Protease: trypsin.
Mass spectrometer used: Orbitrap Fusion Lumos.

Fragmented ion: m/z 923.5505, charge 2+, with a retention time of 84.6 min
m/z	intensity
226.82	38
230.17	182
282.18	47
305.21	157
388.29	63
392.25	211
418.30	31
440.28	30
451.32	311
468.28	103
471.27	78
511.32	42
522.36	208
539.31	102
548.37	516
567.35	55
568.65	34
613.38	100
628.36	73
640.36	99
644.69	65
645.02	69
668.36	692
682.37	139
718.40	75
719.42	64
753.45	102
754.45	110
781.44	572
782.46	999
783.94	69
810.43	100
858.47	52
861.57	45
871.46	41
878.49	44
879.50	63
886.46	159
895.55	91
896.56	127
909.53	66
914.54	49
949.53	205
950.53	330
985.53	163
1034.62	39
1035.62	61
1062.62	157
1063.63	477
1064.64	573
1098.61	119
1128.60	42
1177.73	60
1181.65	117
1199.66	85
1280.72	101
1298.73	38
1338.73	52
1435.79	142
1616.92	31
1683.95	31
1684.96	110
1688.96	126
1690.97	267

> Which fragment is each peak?
y1 (451.32), y2 (548.37), y5 (861.57), b1 (468.28), b2 (567.35), b3 (682.37), b5 (886.46), b6 (985.53), b7 (1098.61), b8 (1199.66), b9 (1298.73), b8-H2O (1181.65), b9-H2O (1280.72), a1 (440.28), a5 (858.47), p-H2O^2 (914.54), tag ion (305.21)

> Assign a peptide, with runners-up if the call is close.
[+304.2071]-YVDGFVLTVPK[+304.2071] (confident)

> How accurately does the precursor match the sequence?
The calculated m/z is 923.5521, so the error is -1.8 ppm.

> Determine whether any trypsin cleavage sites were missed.
No, none.

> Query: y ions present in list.
y1, y2 and y5.